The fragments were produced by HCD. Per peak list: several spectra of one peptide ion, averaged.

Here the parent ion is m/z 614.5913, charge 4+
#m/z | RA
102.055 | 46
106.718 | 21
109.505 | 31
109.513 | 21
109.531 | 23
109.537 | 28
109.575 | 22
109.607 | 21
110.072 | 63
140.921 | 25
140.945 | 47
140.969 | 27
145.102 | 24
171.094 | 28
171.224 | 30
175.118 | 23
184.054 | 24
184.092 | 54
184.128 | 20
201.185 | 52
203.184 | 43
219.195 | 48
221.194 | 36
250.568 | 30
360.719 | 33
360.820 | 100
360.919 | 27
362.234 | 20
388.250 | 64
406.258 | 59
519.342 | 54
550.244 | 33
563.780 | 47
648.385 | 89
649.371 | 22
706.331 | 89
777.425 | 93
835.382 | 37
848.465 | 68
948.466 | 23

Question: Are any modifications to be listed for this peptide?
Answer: Yes, it carries an iTRAQ 8-plex tag on the N-terminus, an iTRAQ 8-plex tag on K8 and carbamidomethylation on C14.

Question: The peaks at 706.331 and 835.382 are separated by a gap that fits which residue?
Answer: The interval measures 129.051 and matches glutamate (E), residue mass 129.043.

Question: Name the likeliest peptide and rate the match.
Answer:
  [iTRAQ8plex]-TLEEALNK[iTRAQ8plex]LEGVTC[Carbamidomethyl]NR (prob. 99%)

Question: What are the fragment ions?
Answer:
777.425  b4+
648.385  b3+
706.331  y6+
848.465  b5+
406.258  b1+
519.342  b2+
102.055  Imm-E
835.382  y7+
550.244  y4+
175.118  y1+
948.466  y8+

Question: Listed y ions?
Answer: y1, y4, y6, y7 and y8.

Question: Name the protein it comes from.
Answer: Alanine aminotransferase 1, mitochondrial (ALAAT1, F4I7I0), residues 438 to 453.

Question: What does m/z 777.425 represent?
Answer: m/z 777.425 is b4+: the first 4 residues (TLEE), charge 1+.

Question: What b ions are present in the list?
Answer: b1, b2, b3, b4 and b5.